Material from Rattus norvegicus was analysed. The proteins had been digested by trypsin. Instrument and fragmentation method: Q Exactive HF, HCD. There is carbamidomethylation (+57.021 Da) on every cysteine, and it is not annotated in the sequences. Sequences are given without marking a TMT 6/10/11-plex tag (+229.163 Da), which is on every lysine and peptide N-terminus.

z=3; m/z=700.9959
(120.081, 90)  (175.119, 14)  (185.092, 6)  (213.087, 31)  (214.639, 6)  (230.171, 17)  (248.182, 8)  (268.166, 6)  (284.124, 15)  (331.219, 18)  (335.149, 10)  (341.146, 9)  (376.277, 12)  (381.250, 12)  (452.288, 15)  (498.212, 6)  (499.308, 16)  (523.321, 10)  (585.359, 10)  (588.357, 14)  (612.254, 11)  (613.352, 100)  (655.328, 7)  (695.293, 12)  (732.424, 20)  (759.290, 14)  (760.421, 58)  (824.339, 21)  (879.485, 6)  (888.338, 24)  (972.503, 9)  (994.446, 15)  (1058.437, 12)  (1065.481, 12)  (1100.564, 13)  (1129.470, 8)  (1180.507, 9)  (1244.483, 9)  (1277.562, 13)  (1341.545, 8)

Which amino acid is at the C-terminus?
R, arginine.

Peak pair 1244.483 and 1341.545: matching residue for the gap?
Gap of 97.062 observed, consistent with residue mass 97.053 for proline (P).

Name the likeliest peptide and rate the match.
* TPANFPDAGLEM(ox)NYCR 99%

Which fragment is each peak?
{"immonium F": 120.08, "y1": 175.12, "PD-CO internal": 185.09, "PD internal": 213.09, "whole tag": 230.17, "PDA internal": 284.12, "b1": 331.22, "y2": 335.15, "PDAG internal": 341.15, "y3": 498.21, "b3": 499.31, "a4": 585.36, "y4": 612.25, "b4": 613.35, "y5-CH4SO": 695.29, "a5": 732.42, "y5": 759.29, "b5": 760.42, "y6-CH4SO": 824.34, "y6": 888.34, "b7": 972.50, "y8-CH4SO": 994.45, "y8": 1058.44, "y9-CH4SO": 1065.48, "b9": 1100.56, "y9": 1129.47, "y10-CH4SO": 1180.51, "y10": 1244.48, "y11-CH4SO": 1277.56, "y11": 1341.55}